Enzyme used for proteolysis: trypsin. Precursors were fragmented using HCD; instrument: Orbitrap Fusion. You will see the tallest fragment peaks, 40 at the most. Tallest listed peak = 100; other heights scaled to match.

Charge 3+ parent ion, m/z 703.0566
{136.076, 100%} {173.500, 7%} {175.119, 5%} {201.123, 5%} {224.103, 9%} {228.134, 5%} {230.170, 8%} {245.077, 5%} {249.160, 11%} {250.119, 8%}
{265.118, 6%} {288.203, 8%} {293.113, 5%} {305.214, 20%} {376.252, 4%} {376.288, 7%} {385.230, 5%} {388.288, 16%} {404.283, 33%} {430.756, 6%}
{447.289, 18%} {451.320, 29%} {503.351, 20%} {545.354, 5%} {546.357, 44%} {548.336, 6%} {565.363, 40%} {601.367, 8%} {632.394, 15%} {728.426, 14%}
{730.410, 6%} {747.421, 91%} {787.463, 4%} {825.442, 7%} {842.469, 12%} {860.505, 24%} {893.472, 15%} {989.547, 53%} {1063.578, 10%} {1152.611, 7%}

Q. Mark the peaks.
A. y1+ +K(tmtpro) (451.320), y2+ +N (565.363), y3+ +Y (728.426), y4+ +N (842.469), b1+ +(tmtpro)-V (404.283), b2+ +V (503.351), b3+ +E (632.394), b4+ +D (747.421), b5+ +I (860.505), b6+ +E (989.547), b7+ +Y (1152.611), y2-NH3+ (548.336), y4-NH3+ (825.442), a1+ (376.288), internal-LN (228.134), internal-ED (245.077), internal-EY-CO (265.118), internal-EY (293.113), imm. Y (136.076), cleaved tag (305.214)

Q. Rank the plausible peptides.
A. (tmtpro)-VVEDIEYLNYNK(tmtpro) [99%]